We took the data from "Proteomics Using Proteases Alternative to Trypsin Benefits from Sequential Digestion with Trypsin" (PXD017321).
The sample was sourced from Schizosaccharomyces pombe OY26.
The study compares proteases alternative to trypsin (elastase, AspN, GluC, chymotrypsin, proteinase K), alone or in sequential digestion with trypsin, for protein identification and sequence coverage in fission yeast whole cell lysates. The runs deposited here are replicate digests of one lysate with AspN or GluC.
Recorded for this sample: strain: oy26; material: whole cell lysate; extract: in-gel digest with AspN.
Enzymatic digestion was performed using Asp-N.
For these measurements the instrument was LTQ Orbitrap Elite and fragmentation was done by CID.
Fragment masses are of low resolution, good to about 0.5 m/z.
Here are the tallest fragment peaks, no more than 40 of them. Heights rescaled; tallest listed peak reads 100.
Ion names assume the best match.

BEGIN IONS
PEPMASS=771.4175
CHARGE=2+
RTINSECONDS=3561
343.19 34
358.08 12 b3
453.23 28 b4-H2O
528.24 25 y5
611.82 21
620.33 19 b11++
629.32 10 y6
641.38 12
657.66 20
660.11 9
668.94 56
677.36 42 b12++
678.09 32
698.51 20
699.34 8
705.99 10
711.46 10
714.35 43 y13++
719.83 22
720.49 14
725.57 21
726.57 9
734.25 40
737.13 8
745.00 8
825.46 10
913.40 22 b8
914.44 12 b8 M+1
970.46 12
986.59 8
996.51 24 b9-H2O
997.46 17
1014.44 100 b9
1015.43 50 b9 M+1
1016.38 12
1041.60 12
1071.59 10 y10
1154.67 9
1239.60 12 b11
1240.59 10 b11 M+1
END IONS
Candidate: DIEIARSQTPKNIG
Probability: 0.99
Also possible: n/a
Modifications: none | Chemical formula: C65H112N20O23 | Calculated monoisotopic mass: 1540.8209 Da | Precursor mass error: -0.3 ppm | Share of listed intensity explained: 49% | Backbone bonds with an ion: 7 of 13 | Protein: C-1-tetrahydrofolate synthase, cytoplasmic (SPBC839.16, Q8WZJ7) | Residues: 313-326 | Neutral mass: 1540.820 Da | Order not shown by the fragments: I2-E3, A5-Q8, P10-K11, I13-G14